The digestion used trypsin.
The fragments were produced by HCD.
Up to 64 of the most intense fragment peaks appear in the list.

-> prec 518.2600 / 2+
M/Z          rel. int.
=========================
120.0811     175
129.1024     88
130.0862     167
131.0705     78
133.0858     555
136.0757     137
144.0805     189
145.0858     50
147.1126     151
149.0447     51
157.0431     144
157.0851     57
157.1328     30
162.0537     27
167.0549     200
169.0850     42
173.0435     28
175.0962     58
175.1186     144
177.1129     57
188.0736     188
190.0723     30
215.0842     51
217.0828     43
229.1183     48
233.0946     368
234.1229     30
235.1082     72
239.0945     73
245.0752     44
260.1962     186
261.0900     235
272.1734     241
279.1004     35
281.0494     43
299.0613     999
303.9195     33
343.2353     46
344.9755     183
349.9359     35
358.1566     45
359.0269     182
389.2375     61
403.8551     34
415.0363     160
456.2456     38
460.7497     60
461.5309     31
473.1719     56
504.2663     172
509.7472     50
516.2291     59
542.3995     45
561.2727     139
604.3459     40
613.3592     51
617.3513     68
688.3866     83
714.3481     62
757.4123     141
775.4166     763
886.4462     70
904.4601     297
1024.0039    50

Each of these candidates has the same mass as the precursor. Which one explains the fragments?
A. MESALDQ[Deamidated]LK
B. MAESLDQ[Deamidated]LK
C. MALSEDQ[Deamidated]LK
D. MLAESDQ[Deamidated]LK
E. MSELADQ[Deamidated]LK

A
Totals of matched b and y ions: 9 for A, 6 for B, 5 for C, 5 for D and 6 for E.

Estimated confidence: very likely, 90%
Peak annotations: 147.1126: y1 | 260.1962: y2 | 389.2375: y3 | 504.2663: y4 | 617.3513: y5 | 688.3866: y6 | 775.4166: y7 | 904.4601: y8 | 261.0900: b2 | 129.1024: y1-18 | 130.0862: y1-17 | 757.4123: y7-18 | 886.4462: y8-18 | 233.0946: a2